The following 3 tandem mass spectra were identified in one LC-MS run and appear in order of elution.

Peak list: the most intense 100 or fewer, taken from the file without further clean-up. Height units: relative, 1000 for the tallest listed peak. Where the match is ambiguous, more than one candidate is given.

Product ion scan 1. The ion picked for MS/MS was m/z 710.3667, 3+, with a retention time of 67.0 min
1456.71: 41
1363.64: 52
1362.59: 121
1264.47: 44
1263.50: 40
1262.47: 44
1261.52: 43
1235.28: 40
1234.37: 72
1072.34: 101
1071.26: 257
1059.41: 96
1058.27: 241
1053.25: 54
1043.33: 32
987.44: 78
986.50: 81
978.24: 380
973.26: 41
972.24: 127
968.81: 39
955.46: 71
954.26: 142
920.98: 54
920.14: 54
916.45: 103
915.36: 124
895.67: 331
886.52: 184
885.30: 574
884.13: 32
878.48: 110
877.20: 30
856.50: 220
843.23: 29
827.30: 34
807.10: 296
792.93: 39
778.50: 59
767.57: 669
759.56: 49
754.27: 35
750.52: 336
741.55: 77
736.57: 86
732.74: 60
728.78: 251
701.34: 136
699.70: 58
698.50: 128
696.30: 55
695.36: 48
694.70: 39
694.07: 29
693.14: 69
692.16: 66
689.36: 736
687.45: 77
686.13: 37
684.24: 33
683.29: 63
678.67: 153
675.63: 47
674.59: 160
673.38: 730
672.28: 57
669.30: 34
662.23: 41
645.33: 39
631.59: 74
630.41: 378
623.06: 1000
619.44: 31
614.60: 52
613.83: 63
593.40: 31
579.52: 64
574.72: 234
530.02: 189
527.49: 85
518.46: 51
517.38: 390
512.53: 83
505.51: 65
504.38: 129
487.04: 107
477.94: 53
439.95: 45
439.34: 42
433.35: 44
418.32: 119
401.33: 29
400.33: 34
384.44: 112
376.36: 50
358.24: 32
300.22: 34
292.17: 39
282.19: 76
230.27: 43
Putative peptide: [TMT6plex]-QSEVPDSVYQHLVQDR
Chance of being right: 0.99
PTMs: a TMT 6/10/11-plex tag on the N-terminus; Explained intensity: 53%; Backbone bonds with an ion: 12 of 15
Peak assignments: b1 (358.24), y6++ (384.44), y3 (418.32), y4 (517.38), y4 isotope (518.46), b8-H2O++ (527.49), y8++ (530.02), y9++ (579.52), y10++ (623.06), y5 (630.41), y5 isotope (631.59), b4 (673.38), y12++ (728.78), b11++ (750.52), y6 (767.57), y13++ (778.50), b12++ (807.10), b13++ (856.50), y7-NH3 (878.48), b6 (885.30), y7 (895.67), b15++ (978.24), b10 (1362.59), b10 isotope (1363.64), y12 (1456.71)

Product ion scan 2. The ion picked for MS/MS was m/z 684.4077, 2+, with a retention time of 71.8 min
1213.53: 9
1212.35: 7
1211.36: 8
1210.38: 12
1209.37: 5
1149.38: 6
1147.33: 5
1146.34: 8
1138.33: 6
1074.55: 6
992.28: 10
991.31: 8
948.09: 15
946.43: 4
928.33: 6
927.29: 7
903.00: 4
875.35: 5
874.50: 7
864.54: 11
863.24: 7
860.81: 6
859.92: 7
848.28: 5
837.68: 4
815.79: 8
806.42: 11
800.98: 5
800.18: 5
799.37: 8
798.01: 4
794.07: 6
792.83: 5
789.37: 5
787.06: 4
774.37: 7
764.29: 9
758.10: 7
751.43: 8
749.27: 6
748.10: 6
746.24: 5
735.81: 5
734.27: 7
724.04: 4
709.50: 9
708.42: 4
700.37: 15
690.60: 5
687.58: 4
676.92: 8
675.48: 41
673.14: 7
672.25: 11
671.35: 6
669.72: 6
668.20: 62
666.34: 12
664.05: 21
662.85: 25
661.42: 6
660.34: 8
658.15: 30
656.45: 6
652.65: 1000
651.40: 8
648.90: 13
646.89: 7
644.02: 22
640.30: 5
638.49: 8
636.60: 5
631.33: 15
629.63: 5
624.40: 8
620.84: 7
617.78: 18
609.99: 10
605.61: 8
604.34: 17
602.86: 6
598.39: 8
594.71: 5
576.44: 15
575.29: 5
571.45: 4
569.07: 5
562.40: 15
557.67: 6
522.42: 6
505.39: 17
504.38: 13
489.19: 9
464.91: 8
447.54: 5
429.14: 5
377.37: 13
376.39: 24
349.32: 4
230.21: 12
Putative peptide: [TMT6plex]-FQVM[Oxidation]IQK[TMT6plex]
Chance of being right: 0.90
PTMs: a TMT 6/10/11-plex tag on the N-terminus, oxidation on M4 and a TMT 6/10/11-plex tag on K7; Explained intensity: 3%; Backbone bonds with an ion: 1 of 6
Peak assignments: y1 (376.39), precursor-H2O++ (675.48)

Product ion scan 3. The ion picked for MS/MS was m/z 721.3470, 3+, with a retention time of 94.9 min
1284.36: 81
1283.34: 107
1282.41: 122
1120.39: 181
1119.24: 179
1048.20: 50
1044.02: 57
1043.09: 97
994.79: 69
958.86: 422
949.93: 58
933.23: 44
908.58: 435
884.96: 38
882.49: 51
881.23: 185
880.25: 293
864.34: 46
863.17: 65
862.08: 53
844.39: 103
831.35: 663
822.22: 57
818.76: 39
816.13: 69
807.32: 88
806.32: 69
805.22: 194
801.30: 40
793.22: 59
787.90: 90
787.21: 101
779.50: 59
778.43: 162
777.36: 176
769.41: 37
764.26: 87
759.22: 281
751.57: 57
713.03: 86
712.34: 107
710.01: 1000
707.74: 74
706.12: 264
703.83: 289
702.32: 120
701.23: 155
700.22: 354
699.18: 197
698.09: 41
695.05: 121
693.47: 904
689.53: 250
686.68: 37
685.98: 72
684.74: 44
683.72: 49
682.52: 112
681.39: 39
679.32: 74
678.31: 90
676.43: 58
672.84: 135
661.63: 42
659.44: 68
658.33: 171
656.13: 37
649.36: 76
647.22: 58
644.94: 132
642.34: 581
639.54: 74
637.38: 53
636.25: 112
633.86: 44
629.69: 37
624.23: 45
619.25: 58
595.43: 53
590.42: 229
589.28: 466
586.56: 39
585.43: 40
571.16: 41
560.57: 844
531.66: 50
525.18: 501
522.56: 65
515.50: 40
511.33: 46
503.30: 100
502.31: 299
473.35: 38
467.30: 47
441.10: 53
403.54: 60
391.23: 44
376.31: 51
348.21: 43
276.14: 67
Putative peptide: [TMT6plex]-AEDLFQDAYYQSPETR
Chance of being right: 0.99
PTMs: a TMT 6/10/11-plex tag on the N-terminus; Explained intensity: 34%; Backbone bonds with an ion: 7 of 15
Peak assignments: y2 (276.14), y4 (502.31), y4 isotope (503.30), b8++ (560.57), y5-H2O (571.16), y5 (589.28), y5 isotope (590.42), b4 (658.33), b4 isotope (659.44), y6-H2O (699.18), y6-NH3 (700.22), y6-NH3 isotope (701.23), a5 (777.36), b11++ or b5-H2O (787.21), b5 (805.22), b5 isotope (806.32), b12++ (831.35), y7 (880.25), y7 isotope (881.23), b9 (1282.41), b9 isotope (1283.34)

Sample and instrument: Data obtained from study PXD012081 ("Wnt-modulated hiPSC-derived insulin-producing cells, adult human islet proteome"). The sample was sourced from Homo sapiens. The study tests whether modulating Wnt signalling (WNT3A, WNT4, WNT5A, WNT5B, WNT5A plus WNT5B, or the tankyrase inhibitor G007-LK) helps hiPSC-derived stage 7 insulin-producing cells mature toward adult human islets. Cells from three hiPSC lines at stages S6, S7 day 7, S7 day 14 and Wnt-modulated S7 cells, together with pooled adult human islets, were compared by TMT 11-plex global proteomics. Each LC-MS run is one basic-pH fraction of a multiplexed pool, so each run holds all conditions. Recorded for this sample: run type: fraction series; material: hiPSC-derived pancreatic endocrine cells and adult pancreatic islets (mixed in TMT pool); extract: basic pH reversed-phase peptide fraction. Protease: trypsin. Instrument: Orbitrap Fusion, CID. Fragment masses are of low resolution, good to about 0.5 m/z.